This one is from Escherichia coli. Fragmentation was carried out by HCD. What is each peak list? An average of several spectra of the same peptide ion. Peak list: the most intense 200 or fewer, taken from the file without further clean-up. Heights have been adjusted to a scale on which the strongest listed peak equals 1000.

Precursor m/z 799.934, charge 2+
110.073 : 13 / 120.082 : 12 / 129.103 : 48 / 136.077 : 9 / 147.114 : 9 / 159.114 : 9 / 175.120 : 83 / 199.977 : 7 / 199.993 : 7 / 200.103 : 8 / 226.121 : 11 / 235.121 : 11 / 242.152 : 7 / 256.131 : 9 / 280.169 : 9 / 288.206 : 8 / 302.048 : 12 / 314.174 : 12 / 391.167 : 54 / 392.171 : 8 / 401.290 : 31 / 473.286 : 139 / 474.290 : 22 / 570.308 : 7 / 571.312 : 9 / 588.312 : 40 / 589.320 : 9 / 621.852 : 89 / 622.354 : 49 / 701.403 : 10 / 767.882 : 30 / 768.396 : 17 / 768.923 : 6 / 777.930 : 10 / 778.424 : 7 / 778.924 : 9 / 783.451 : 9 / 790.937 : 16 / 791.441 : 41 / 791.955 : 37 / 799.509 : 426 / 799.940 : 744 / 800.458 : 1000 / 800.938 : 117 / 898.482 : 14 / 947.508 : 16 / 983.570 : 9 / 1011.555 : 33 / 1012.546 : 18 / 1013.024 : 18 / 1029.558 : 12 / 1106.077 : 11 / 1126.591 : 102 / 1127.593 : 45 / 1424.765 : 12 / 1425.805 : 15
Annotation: y1 +R at 175.120, y4 +GLQ at 473.286, y5 +N[Deamidated] at 588.312, y6 +I at 701.403, y11 2+ at 621.852, b3 +GAL at 242.152, b6 +DTL at 571.312, b9 +GNR at 898.482, b10 +I at 1011.555, b11 +N[Deamidated] at 1126.591, b14 +GLQ at 1424.765, a10 at 983.570, precursor-H2O 2+ at 790.937, precursor 2+ at 799.940, y4 13C at 474.290, y5 13C at 589.320, y11 2+ 13C at 622.354, b10 13C at 1012.546, b11 13C at 1127.593
Ranking:
- GALDTLGNRIN[Deamidated]GLQR (confidence 99%)
Mods: deamidation on N11
Explained intensity: 41%
Cleavages seen: 7 of 14
Source protein: High frequency lysogenization protein HflD (hflD, P25746)
Location: 104-118
Organism: Escherichia coli
Order not fixed by the main ion series: G1-L3, T5-L6, G7-R9, G12-Q14